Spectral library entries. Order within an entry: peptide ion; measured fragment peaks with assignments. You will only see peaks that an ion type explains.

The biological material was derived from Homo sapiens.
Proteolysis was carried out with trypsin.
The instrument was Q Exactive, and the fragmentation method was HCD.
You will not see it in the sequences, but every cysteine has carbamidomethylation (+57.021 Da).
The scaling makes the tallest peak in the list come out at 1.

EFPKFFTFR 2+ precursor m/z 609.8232
120.082 = 0.22 imm(F)
175.121 = 0.09 y1
226.156 = 0.39 PK internal
249.125 = 0.52 a2
277.123 = 0.07 b2
322.190 = 0.03 y2
373.227 = 0.06 FPK internal
423.239 = 0.20 y3
471.766 = 0.54 y7^2+
545.301 = 0.07 y8^2+
570.308 = 0.27 y4
600.815 = 0.12 parent-H2O^2+
717.376 = 1.00 y5
845.470 = 0.32 y6
925.501 = 0.04 y7-NH3
942.526 = 0.66 y7
Est. probability: 0.99